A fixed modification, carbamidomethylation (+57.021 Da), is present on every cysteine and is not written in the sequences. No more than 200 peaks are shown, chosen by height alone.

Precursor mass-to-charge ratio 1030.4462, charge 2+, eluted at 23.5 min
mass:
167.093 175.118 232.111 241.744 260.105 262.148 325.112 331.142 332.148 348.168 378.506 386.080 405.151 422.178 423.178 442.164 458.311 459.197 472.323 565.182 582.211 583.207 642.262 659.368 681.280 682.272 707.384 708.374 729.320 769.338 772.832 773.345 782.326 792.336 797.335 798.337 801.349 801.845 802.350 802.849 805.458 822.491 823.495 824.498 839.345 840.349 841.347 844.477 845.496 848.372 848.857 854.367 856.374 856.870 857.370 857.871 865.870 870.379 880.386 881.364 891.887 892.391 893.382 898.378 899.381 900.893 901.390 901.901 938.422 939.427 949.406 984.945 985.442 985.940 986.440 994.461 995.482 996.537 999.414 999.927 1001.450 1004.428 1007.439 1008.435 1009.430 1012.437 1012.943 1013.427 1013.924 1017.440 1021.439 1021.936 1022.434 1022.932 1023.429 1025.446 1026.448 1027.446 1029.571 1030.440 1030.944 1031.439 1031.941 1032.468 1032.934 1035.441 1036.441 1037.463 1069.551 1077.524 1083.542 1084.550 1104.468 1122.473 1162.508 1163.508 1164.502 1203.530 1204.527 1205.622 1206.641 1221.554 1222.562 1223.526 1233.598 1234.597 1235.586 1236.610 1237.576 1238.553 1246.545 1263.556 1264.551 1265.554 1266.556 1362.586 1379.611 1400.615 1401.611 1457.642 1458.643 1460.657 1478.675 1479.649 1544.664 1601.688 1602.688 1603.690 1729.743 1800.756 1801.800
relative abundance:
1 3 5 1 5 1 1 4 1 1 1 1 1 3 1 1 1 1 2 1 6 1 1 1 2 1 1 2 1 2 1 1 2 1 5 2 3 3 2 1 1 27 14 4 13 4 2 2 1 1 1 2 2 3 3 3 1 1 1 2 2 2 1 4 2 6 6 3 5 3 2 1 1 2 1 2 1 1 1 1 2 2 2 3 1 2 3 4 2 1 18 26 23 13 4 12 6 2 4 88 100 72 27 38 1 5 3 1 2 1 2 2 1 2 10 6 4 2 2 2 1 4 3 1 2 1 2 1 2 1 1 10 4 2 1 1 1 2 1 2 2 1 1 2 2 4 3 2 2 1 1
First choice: CVAQGSGHTHSVGTVCCSR, probability 99%
Chemical formula: C79H130N30O29S3; Precursor mass error: -0.2 ppm; Matched intensity: 78%; Backbone bonds with an ion: 17 of 18; Species: Homo sapiens; Order not fixed by the main ion series: C1-V2
Peak identities: {"175.12": "y1", "232.11": "a2", "260.11": "b2", "262.15": "y2", "331.14": "b3", "332.15": "b3 M+1", "405.15": "y3-NH3", "422.18": "y3", "423.18": "y3 M+1", "459.20": "b4", "565.18": "y4-NH3", "582.21": "y4", "642.26": "b7-H2O", "681.28": "y5", "729.32": "y13^2", "769.34": "a8", "772.83": "y14^2", "782.33": "y6", "792.34": "y15-H2O^2", "797.34": "b8", "798.34": "b8 M+1", "801.35": "y15^2", "801.85": "y15^2 M+1", "802.35": "y15^2 M+2", "802.85": "y15^2 M+3", "839.35": "y7", "840.35": "y7 M+1", "841.35": "y7 M+2", "856.37": "y16-H2O^2", "856.87": "y16-NH3^2", "857.37": "y16-NH3^2 M+1", "857.87": "y16-NH3^2 M+2", "881.36": "b9-NH3", "891.89": "y17-H2O^2", "892.39": "y17-H2O^2 M+1", "898.38": "b9", "899.38": "b9 M+1", "900.89": "y17^2", "901.39": "y17^2 M+1", "938.42": "y8", "939.43": "y8 M+1", "1007.44": "y9-H2O", "1017.44": "b10-H2O", "1021.44": "parent-H2O^2", "1021.94": "parent-NH3^2", "1022.43": "parent-NH3^2 M+1", "1022.93": "parent-NH3^2 M+2", "1023.43": "parent-NH3^2 M+3", "1025.45": "y9", "1026.45": "y9 M+1", "1027.45": "y9 M+2", "1030.44": "parent^2", "1030.94": "parent^2 M+1", "1031.44": "parent^2 M+2", "1031.94": "parent^2 M+3", "1035.44": "b10", "1036.44": "b10 M+1", "1104.47": "b11-H2O", "1122.47": "b11", "1162.51": "y10", "1163.51": "y10 M+1", "1164.50": "y10 M+2", "1203.53": "b12-H2O", "1204.53": "b12-NH3", "1221.55": "b12", "1222.56": "b12 M+1", "1263.56": "y11", "1264.55": "y11 M+1", "1265.55": "y11 M+2", "1266.56": "y11 M+3", "1362.59": "b14-NH3", "1379.61": "b14", "1400.62": "y12", "1401.61": "y12 M+1", "1457.64": "y13", "1458.64": "y13 M+1", "1460.66": "b15-H2O", "1478.68": "b15", "1544.66": "y14", "1601.69": "y15", "1602.69": "y15 M+1", "1603.69": "y15 M+2", "1729.74": "y16"}

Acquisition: Biological source: Homo sapiens. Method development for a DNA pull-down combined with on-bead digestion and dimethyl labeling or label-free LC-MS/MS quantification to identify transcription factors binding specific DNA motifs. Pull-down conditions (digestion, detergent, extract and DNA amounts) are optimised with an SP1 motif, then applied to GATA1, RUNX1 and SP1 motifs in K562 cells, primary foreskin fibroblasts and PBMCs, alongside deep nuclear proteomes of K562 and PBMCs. Sample details: strain: K562; treatment: none (nuclear proteome); extract: nuclear extract, FASP digest; method: label-free, SAX fractionation; fraction: SAX pH 11. Fragmented by HCD.